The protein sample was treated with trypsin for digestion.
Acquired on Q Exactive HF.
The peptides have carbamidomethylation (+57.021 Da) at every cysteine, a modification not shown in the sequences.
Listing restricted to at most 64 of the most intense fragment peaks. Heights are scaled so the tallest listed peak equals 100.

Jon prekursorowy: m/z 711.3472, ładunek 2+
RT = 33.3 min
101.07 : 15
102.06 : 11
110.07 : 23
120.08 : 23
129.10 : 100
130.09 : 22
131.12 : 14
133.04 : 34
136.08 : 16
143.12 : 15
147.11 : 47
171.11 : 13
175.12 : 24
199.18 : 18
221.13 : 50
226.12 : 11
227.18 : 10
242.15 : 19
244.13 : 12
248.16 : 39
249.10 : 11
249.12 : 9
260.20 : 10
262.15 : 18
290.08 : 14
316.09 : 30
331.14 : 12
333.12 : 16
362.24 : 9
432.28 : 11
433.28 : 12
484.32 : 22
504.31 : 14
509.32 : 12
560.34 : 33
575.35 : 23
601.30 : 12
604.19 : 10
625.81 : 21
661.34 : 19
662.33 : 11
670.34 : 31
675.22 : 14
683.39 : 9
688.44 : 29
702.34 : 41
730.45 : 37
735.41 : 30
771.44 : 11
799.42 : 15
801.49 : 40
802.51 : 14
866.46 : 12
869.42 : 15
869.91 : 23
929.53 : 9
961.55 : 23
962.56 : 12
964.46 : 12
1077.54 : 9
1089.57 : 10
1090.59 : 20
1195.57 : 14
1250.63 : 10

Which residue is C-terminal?
That is lysine (K).

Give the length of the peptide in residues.
14 amino acid residues.

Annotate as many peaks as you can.
101.07	a1
129.10	y1-H2O
130.09	y1-NH3
133.04	immonium C(cam)
147.11	y1
242.15	int. AGI
248.16	y2
316.09	b3-NH3
333.12	b3
432.28	y4
560.34	y6
604.19	b5-NH3
675.22	b6-NH3
702.34	parent-H2O^2
730.45	y8
801.49	y9
929.53	y10
1089.57	y11

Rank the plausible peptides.
QGM(ox)CQAGIGAAITK
How sure: 99%
Likely also present: VACECIIAAASKK/2 at m/z 710.87, with b2 171.11, b3 331.14, y3 362.24, y4 433.28, y5 504.31, y6 575.35, y9 961.55, y10 1090.59